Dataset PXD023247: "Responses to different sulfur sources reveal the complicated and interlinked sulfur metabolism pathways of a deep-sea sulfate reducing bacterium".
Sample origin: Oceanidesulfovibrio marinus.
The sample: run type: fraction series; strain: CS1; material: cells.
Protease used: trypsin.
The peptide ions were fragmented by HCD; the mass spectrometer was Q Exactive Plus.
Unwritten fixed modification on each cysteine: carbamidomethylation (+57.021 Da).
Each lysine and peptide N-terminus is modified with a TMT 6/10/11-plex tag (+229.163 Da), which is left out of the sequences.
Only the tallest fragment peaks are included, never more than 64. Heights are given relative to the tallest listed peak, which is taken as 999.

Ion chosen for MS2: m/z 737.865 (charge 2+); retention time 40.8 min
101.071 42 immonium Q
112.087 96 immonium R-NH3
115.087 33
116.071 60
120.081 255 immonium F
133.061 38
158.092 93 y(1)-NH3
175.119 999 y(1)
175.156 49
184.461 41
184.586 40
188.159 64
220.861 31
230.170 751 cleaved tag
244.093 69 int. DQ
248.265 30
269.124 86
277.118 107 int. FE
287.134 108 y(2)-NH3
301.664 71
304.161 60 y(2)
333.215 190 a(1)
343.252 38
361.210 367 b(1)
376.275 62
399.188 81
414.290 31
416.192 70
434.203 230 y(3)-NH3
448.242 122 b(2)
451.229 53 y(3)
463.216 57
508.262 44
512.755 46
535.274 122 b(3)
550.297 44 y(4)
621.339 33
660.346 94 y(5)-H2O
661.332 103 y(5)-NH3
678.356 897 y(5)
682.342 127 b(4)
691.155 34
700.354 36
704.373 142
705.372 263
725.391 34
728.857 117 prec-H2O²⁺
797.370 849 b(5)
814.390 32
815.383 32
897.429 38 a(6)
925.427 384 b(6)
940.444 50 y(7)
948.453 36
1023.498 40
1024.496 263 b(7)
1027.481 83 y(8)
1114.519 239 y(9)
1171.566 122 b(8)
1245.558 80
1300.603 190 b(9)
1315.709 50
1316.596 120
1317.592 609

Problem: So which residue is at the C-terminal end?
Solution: Arginine, written R.

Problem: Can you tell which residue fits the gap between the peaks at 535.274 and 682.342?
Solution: Difference 147.068, in line with phenylalanine (F) (residue mass 147.068).

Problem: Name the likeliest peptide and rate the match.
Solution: MSSFDQVFER
Reliability: secure, 99%

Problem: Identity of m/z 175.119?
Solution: The ion y(1) gives the peak at m/z 175.119; it corresponds to the last residue (R), charge 1+.